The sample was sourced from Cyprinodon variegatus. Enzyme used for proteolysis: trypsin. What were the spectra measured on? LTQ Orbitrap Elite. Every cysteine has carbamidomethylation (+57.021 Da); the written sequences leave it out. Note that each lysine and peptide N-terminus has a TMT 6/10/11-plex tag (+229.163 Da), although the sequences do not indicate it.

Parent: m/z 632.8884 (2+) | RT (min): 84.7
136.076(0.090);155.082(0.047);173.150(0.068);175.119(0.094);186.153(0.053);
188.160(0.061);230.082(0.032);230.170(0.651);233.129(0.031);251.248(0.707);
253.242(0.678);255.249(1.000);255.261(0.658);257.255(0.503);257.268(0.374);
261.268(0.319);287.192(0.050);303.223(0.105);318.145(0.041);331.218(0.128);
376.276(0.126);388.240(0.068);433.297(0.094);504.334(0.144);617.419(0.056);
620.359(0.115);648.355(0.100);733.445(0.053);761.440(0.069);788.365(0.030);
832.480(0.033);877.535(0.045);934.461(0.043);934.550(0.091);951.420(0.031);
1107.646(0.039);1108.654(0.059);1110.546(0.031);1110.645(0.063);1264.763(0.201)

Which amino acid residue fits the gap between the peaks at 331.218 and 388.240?
The match is glycine (G): gap 57.022, residue mass 57.021.

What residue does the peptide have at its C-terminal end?
That is lysine (K).

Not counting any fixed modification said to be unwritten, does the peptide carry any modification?
None.

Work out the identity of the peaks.
376.276 y1
433.297 y2
504.334 y3
617.419 y4
877.535 y6
934.550 y7
331.218 b1
388.240 b2
648.355 b4
761.440 b5
832.480 b6
303.223 a1
620.359 a4
733.445 a5
1264.763 p
136.076 immonium Y
230.170 whole tag

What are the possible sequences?
* TGPYLAGK (confidence 99%)